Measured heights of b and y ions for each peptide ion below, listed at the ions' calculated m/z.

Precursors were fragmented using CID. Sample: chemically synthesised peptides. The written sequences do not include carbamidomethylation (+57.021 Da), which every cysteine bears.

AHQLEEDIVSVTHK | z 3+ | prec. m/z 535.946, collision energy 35
209.103 22 b2+
242.648 1 y4++
284.172 3 y2+
286.164 6 y5++
335.698 19 y6++
337.162 9 b3+
354.669 2 b6++
385.219 12 y3+
392.240 8 y7++
412.183 14 b7++
450.246 12 b4+
468.725 16 b8++
484.288 17 y4+
514.275 8 y9++
518.259 17 b9++
561.775 5 b10++
571.320 100 y5+
579.289 14 b5+
635.338 16 y11++
661.833 2 b12++
670.388 71 y6+
699.367 42 y12++
708.331 7 b6+
730.362 6 b13++
783.472 6 y7+
823.358 59 b7+
898.499 4 y8+
936.442 40 b8+
1027.542 1 y9+
1035.510 4 b9+
1156.584 1 y10+

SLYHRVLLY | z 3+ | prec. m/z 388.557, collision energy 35
182.081 15 y1+
201.123 1 b2+
295.165 2 y2+
435.253 10 b7++
482.274 9 y7++
491.795 100 b8++

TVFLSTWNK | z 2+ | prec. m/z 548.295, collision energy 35
201.123 22 b2+
261.156 5 y2+
348.192 13 b3+
447.235 4 y3+
448.237 23 y7++
461.276 10 b4+
635.315 28 y5+
649.356 2 b6+
748.399 16 y6+
895.467 100 y7+
949.478 1 b8+